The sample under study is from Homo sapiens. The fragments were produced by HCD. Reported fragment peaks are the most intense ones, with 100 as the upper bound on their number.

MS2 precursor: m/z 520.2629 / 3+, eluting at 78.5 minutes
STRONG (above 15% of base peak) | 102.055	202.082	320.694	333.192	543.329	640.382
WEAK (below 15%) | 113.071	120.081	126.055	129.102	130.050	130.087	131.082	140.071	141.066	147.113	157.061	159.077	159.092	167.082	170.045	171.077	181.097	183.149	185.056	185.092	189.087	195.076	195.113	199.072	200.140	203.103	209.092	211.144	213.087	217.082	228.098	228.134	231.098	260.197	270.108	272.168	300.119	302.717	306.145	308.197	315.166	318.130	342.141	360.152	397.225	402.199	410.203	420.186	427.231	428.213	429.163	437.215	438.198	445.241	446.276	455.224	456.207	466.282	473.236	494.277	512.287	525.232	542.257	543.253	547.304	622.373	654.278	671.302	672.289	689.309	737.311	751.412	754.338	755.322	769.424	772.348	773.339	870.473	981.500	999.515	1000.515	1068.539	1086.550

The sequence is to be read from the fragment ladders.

Neutral precursor mass: 1557.767 Da, from m/z 520.2629 at charge 3+.

With water plus a proton (19.018) as the starting point, the y ladder from the C-terminus reads:
y1 147.113: +128.095 = K
y2 333.192: +186.079 = W
y3 446.276: +113.084 = L/I
y4 543.329: +97.053 = P
y5 640.382: +97.053 = P
y6 769.424: +129.042 = E
y7 870.473: +101.049 = T
y8 999.515: +129.042 = E
y9 1086.550: +87.035 = S
Last y ion to whole peptide (MH+): 472.22 = a gap of unknown composition

b fragments, read from the N-terminus, starting with one proton (1.007):
b2 159.077: +158.070 = a gap (could be A + S, or G + T, in either order)
b4 360.152: +201.075 = a gap (could be N + S, in either order)
b5 473.236: +113.084 = L/I
b7 689.309: +216.073 = a gap (could be D + T, or E + S, in either order)

These steps get as far as [158.070 Da][201.075 Da]LSETEPPLWK, leaving the gaps open. I and L are not distinguished.

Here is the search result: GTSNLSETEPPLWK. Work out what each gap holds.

The gap of 158.070 is GT, calculated 158.069.
The gap of 201.075 is SN, calculated 201.075.
Calculated mass 1557.767 Da; observed 1557.767 Da.

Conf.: 99%
Peaks accounted for: 640.382 (y5), 102.055 (immonium E), 320.694 (y5^2), 543.329 (y4), 333.192 (y2), 202.082 (internal-SN), 159.077 (b2), 131.082 (a2), 159.092 (immonium W), 308.197 (internal-PPL), 147.113 (y1), 494.277 (internal-PPLW), 231.098 (internal-ET), 300.119 (internal-SET-H2O), 473.236 (b5), 213.087 (internal-ET-H2O), 203.103 (internal-ET-CO), 870.473 (y7), 217.082 (internal-SE), 446.276 (y3), 211.144 (internal-PL), 769.424 (y6), 397.225 (internal-PLW), 751.412 (y6-H2O), 315.166 (internal-SNL), 1086.550 (y9), 456.207 (b5-NH3), 129.102 (y1-H2O), 772.348 (b8-H2O), 189.087 (internal-TS), 455.224 (b5-H2O), 542.257 (b6-H2O), 130.087 (y1-NH3), 272.168 (y4^2), 183.149 (internal-PL-CO), 199.072 (internal-SE-H2O), 200.140 (internal-NL-CO), 671.302 (b7-H2O), 228.098 (b3-H2O), 141.066 (b2-H2O), 318.130 (internal-SET), 1068.539 (y9-H2O), 228.134 (internal-NL), 342.141 (b4-H2O), 445.241 (a5), 981.500 (y8-H2O), 171.077 (internal-TS-H2O), 360.152 (b4), 195.113 (internal-PP), 402.199 (internal-SNLS), 672.289 (b7-NH3), 999.515 (y8), 689.309 (b7), 427.231 (y7-NH3^2)